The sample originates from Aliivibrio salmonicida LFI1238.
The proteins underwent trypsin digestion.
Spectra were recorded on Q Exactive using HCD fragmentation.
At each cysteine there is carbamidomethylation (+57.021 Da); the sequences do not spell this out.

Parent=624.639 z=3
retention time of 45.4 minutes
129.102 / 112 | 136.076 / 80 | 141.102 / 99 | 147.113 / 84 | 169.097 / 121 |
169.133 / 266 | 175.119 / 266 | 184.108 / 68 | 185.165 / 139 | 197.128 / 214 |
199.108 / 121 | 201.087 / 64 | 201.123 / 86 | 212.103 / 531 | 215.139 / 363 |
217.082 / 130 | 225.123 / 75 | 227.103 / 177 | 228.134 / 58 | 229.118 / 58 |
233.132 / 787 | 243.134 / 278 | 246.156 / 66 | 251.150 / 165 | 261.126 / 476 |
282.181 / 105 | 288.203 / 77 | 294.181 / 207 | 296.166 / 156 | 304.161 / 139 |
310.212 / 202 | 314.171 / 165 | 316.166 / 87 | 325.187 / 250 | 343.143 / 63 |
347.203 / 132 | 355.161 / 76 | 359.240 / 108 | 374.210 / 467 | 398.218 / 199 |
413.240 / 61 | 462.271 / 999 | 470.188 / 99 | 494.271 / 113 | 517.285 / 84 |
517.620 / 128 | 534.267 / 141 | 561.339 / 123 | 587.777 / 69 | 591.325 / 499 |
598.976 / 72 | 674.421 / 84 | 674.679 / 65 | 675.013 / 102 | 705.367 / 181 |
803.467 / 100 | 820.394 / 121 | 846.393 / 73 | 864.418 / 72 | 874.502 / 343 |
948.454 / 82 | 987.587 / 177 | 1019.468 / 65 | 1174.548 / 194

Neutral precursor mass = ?
Take the m/z, subtract 1.00728, multiply what remains by 3, and you get 1870.895 Da.

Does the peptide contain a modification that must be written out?
None.

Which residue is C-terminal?
Arginine, symbol R.

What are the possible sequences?
ELMPNLPEQDNPFTAR [very high, 99%]

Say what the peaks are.
| m/z | ion |
|---|---|
| 175.119 | y1 |
| 215.139 | a2 |
| 225.123 | b2-H2O |
| 243.134 | b2 |
| 246.156 | y2 |
| 296.166 | y5 2+ |
| 325.187 | internal-PNL |
| 343.143 | internal-MPN |
| 347.203 | y3 |
| 355.161 | internal-PEQ |
| 470.188 | internal-PEQD |
| 494.271 | y4 |
| 587.777 | y10 2+ |
| 591.325 | y5 |
| 705.367 | y6 |
| 820.394 | y7 |
| 948.454 | y8 |
| 1174.548 | y10 |

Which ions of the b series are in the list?
b2.

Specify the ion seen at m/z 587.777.
The signal at m/z 587.777 corresponds to y10 2+, namely the last 10 residues (PEQDNPFTAR), charge 2+.

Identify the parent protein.
Z-ring associated protein G (VSAL_I2666, B6ELY7), residues 83 to 98.

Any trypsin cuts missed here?
There are none.